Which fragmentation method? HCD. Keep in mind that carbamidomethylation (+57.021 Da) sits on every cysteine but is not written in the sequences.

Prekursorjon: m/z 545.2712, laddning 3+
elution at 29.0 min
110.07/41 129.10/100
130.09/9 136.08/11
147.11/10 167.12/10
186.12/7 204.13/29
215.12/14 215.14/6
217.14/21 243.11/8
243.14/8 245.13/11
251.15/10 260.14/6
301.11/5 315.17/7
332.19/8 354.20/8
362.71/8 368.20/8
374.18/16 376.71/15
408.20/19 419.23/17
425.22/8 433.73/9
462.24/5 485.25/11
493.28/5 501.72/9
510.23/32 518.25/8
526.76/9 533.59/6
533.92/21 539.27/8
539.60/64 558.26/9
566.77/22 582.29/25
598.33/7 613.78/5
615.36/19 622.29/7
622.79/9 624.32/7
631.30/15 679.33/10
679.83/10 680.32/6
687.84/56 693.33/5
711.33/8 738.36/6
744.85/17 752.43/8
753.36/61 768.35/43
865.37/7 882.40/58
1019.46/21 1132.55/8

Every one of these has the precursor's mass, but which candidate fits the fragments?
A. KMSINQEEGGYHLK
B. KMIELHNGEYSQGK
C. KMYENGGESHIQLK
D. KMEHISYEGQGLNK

B

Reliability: 99%
Peak labels: 110.07: Imm-H, 129.10: y1-H2O, 130.09: y1-NH3, 136.08: Imm-Y, 147.11: y1, 186.12: y2-H2O, 204.13: y2, 217.14: int(MI-CO), 245.13: int(MI), 251.15: int(LH), 260.14: b2, 301.11: int(NGE), 315.17: y3-NH3, 332.19: y3, 368.20: b6-NH3++, 374.18: int(MIE), 376.71: b6++, 419.23: y4, 425.22: b7-NH3++, 433.73: b7++, 462.24: b8++, 485.25: b4-NH3, 493.28: int(IELH), 501.72: y9-NH3++, 510.23: y9++, 518.25: b9-NH3++, 526.76: b9++, 539.27: prec-H2O+++, 539.60: prec-NH3+++, 558.26: y10-NH3++, 566.77: y10++, 582.29: y5, 598.33: b5-NH3, 615.36: b5, 622.29: y11-H2O++, 631.30: y11++, 679.33: y12-NH3++, 679.83: y12-NH3++ iso1, 687.84: y12++, 693.33: y6-H2O, 711.33: y6, 744.85: y13-NH3++, 753.36: y13++, 768.35: y7, 865.37: y8-NH3, 882.40: y8, 1019.46: y9, 1132.55: y10